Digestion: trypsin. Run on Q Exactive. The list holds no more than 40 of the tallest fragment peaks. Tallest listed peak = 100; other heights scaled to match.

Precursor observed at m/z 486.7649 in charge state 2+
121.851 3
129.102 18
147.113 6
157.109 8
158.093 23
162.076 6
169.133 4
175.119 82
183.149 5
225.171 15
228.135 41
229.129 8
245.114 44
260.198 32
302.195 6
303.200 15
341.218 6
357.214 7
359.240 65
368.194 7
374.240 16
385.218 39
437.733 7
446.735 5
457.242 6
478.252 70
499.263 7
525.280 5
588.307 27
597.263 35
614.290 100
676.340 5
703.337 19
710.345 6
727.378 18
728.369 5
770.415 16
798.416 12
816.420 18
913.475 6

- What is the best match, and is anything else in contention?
  1. RIDNDLAR (99%)

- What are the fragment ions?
  614.290 (b5), 175.119 (y1), 478.252 (precursor-NH3(2+)), 359.240 (y3), 385.218 (b3), 597.263 (b5-NH3), 588.307 (y5), 158.093 (y1-NH3), 703.337 (y6), 816.420 (y7), 727.378 (b6), 770.415 (a7), 798.416 (b7), 229.129 (y2-NH3), 157.109 (y1-H2O), 499.263 (b4), 368.194 (b3-NH3), 710.345 (b6-NH3), 457.242 (y4-NH3)